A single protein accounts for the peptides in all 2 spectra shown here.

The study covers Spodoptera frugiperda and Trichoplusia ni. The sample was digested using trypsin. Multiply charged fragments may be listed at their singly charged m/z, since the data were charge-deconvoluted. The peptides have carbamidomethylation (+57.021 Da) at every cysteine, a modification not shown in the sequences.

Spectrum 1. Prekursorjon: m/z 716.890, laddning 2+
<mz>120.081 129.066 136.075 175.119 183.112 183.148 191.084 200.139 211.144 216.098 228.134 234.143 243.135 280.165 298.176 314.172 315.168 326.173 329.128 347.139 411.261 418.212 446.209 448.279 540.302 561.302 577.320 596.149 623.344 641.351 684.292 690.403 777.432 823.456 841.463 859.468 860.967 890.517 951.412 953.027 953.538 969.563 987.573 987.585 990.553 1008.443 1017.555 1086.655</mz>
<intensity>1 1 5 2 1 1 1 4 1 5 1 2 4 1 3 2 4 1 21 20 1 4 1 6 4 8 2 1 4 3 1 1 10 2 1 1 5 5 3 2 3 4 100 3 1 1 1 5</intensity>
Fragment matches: 234.143 [y2 +SK], 448.279 [y4 +TL], 577.320 [y5 +E], 690.403 [y6 +L], 777.432 [y7 +S], 890.517 [y8 +L], 987.573 [y9 +P], 1086.655 [y10 +V], 347.139 [b3 +MSQ], 446.209 [b4 +V], 969.563 [y9-H2O], 329.128 [b3-H2O], 191.084 [a2], 418.212 [a4], 183.148 [int(PL-CO)], 200.139 [int(QV-CO)], 211.144 [int(PL)], 216.098 [int(SQ)], 228.134 [int(QV)], 243.135 [int(LE)], 280.165 [int(PLS-H2O)], 298.176 [int(PLS)], 315.168 [int(SQV)], 411.261 [int(PLSL)], 540.302 [int(PLSLE)], 641.351 [int(PLSLET)]
Candidates:
1. MSQVPLSLETLSK	99%

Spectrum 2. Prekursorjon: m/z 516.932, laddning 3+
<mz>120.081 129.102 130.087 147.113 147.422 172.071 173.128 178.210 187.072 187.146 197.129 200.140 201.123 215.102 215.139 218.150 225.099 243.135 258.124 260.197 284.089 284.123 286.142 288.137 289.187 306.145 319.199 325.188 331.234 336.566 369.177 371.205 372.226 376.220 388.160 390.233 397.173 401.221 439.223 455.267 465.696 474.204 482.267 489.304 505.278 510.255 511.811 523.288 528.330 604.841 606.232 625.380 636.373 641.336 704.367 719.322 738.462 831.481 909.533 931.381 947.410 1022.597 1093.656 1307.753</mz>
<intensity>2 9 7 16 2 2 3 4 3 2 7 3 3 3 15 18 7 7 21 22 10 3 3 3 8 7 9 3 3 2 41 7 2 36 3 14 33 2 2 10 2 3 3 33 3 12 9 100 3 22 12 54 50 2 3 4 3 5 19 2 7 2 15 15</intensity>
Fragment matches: 147.113 [y1 +K], 218.150 [y2 +A], 319.199 [y3 +T], 390.233 [y4 +A], 489.304 [y5 +V], 225.099 [b2 +SH], 388.160 [b3 +Y], 606.232 [b4 +W[Dioxidation]], 719.322 [b5 +L], 947.410 [b7 +NN], 474.204 [b7^2+], 129.102 [y1-H2O], 130.087 [y1-NH3], 200.140 [y2-H2O], 201.123 [y2-NH3], 372.226 [y4-H2O], 465.696 [b7-NH3^2+]
Candidates:
1. SHYW[Dioxidation]LNNIVATAK	90%

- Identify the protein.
  Bleomycin hydrolase (LOC113502864, A0A7E5WI75, Trichoplusia ni).

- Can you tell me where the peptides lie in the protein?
  MSQVPLSLETLSK (26-38), SHYWLNNIVATAK (136-148).

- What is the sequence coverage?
  That is 26 of 484 residues, so 5%.